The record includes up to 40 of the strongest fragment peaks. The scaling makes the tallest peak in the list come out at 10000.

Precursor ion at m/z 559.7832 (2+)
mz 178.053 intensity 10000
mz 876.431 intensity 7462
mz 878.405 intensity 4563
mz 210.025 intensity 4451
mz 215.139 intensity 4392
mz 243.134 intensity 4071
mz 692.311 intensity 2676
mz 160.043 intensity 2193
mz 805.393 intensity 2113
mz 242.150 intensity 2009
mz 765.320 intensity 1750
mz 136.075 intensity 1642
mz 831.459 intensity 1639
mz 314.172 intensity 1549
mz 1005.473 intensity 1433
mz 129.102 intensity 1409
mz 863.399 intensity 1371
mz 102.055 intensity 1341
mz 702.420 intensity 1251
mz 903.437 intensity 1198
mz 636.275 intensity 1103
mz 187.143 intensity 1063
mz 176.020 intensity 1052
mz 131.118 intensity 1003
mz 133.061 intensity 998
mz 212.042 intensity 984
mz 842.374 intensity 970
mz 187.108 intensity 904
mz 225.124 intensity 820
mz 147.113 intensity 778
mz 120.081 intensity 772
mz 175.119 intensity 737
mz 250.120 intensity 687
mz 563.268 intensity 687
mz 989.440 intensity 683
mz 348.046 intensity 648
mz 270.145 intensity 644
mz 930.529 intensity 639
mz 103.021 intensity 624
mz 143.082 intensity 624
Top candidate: LEAIEDDSVK
ID confidence: 0.99
Mods: none
Chemical formula: C47H79N11O20
Calculated mass: 1117.5503 Da
Precursor mass error: +1.4 ppm
Matched intensity: 38%
Cleavages seen: 6 of 9
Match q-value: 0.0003
Source protein: Ubiquitin carboxyl-terminal hydrolase 14 (USP14, P54578)
Residues: 215-224
Observed mass: 1117.552 Da
Residues whose order the peaks leave open: D6-V9
Interpreted peaks:
mz 178.053 intensity 10000 <n/a>
mz 876.431 intensity 7462 <y8>
mz 878.405 intensity 4563 <n/a>
mz 210.025 intensity 4451 <n/a>
mz 215.139 intensity 4392 <a2>
mz 243.134 intensity 4071 <b2>
mz 692.311 intensity 2676 <y6>
mz 160.043 intensity 2193 <n/a>
mz 805.393 intensity 2113 <y7>
mz 242.150 intensity 2009 <n/a>
mz 765.320 intensity 1750 <n/a>
mz 136.075 intensity 1642 <n/a>
mz 831.459 intensity 1639 <n/a>
mz 314.172 intensity 1549 <b3>
mz 1005.473 intensity 1433 <y9>
mz 129.102 intensity 1409 <y1-18>
mz 863.399 intensity 1371 <n/a>
mz 102.055 intensity 1341 <imm(E)>
mz 702.420 intensity 1251 <n/a>
mz 903.437 intensity 1198 <n/a>
mz 636.275 intensity 1103 <n/a>
mz 187.143 intensity 1063 <n/a>
mz 176.020 intensity 1052 <n/a>
mz 131.118 intensity 1003 <n/a>
mz 133.061 intensity 998 <n/a>
mz 212.042 intensity 984 <n/a>
mz 842.374 intensity 970 <n/a>
mz 187.108 intensity 904 <n/a>
mz 225.124 intensity 820 <b2-18>
mz 147.113 intensity 778 <y1>
mz 120.081 intensity 772 <n/a>
mz 175.119 intensity 737 <n/a>
mz 250.120 intensity 687 <n/a>
mz 563.268 intensity 687 <y5>
mz 989.440 intensity 683 <n/a>
mz 348.046 intensity 648 <n/a>
mz 270.145 intensity 644 <n/a>
mz 930.529 intensity 639 <n/a>
mz 103.021 intensity 624 <n/a>
mz 143.082 intensity 624 <n/a>

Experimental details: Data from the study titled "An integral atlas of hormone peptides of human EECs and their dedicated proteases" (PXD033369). The sample originates from Homo sapiens. Sample conditions: genotype: wild type. enzyme=trypsin. Recorded on Orbitrap Exploris 480.